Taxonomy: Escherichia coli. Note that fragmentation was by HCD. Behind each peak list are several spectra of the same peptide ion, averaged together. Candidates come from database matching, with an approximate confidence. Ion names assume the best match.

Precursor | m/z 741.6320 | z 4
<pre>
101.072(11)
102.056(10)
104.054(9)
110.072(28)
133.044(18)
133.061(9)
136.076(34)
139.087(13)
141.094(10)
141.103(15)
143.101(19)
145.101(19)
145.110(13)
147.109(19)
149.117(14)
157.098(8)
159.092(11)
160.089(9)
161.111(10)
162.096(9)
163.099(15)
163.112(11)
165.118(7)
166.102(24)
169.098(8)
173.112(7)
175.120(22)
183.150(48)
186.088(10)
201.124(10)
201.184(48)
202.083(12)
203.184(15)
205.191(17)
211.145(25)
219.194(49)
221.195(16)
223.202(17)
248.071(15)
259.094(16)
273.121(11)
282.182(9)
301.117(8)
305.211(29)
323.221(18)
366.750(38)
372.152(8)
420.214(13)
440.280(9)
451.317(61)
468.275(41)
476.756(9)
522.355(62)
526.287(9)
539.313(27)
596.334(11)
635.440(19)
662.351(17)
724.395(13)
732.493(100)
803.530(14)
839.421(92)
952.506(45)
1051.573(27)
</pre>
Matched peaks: 101.072 is imm Q; 133.044 is imm C(cam); 136.076 is imm Y; 141.103 is internal-AP-28; 169.098 is internal-AP; 183.150 is internal-PL-28; 186.088 is internal-GQ; 202.083 is internal-SN; 211.145 is internal-PL; 248.071 is internal-SC[+57.0215]; 273.121 is internal-SNA; 282.182 is internal-LAP; 301.117 is internal-GQD; 305.211 is cleaved tag; 366.750 is y4(2+); 372.152 is internal-AGQD; 440.280 is a1; 451.317 is y1; 468.275 is b1; 522.355 is y2; 539.313 is b2; 596.334 is b3; 635.440 is y3; 724.395 is b4; 732.493 is y4; 803.530 is y5; 839.421 is b5; 952.506 is b6; 1051.573 is b7
Candidate: [+304.2054]-YAGQDIVSNASC[+57.0215]TTN[+0.9840]C[+57.0215]LAPLAK[+304.2054]
Reliability: 0.80
Other candidates: [+304.2054]-YAGQDIVSN[+0.9840]ASC[+57.0215]TTNC[+57.0215]LAPLAK[+304.2054] (prob. 0.20)
Localization is not certain.
Protein match: Glyceraldehyde-3-phosphate dehydrogenase A (gapA, P0A9B2)
Location: 139-160